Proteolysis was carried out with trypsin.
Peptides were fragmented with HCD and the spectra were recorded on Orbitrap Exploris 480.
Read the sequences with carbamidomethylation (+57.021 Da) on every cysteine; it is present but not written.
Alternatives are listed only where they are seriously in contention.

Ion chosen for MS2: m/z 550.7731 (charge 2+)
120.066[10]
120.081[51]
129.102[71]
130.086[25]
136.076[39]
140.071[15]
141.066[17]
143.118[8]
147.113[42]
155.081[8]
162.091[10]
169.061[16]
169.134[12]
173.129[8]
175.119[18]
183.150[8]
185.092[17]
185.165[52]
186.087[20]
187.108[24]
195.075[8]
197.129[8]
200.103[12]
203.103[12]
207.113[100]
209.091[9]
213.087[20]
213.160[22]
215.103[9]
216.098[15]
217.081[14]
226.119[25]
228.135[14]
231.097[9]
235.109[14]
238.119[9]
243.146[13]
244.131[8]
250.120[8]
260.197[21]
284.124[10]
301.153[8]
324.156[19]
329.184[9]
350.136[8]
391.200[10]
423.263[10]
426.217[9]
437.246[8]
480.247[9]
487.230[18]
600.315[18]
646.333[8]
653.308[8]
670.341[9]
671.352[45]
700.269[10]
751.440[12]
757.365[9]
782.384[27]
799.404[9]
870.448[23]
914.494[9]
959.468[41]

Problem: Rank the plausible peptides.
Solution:
#1 ETINYFASR (prob. 95%)

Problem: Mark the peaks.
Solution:
- 120.08: immonium F
- 136.08: immonium Y
- 870.45: y7
- 213.09: b2-H2O
- 175.12: y1
- 203.10: a2
- 757.37: y6
- 231.10: b2

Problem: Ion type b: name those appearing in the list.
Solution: b2.